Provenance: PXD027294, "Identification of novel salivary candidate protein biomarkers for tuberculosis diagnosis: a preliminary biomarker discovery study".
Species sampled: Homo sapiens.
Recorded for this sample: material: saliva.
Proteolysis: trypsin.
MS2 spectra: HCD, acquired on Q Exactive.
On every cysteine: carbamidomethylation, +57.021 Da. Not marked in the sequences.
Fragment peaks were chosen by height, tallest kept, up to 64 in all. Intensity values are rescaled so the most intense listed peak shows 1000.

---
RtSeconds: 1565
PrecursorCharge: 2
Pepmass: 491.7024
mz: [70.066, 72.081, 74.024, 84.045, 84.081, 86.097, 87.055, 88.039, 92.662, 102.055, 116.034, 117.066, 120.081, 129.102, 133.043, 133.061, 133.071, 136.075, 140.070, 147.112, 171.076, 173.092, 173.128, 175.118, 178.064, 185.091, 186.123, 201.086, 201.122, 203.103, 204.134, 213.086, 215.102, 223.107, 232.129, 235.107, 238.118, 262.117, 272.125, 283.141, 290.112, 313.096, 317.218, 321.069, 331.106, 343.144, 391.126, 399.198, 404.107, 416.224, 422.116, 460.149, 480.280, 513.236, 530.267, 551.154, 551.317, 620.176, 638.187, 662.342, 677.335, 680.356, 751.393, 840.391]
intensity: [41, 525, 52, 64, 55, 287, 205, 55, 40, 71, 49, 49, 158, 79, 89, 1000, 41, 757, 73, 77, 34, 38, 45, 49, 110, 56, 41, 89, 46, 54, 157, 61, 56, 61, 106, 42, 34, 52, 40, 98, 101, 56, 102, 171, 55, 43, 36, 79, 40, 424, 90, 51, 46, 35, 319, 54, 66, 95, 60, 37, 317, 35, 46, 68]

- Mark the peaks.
  133.061 → y1
232.129 → y2
321.069 → b2
422.116 → b3
551.154 → b4
638.187 → b5
116.034 → y1-NH3
215.102 → y2-NH3
404.107 → b3-H2O
620.176 → b5-H2O
133.043 → a1
391.126 → internal-CTE
72.081 → imm. V
84.045 → imm. E-H2O
86.097 → imm. L/I
87.055 → imm. N
102.055 → imm. E

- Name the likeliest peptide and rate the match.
  CCTESLVN (almost certain, 99%)

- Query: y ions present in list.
  y1 and y2.

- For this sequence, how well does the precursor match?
  The m/z calculates to 491.7021, so the error is +0.7 ppm.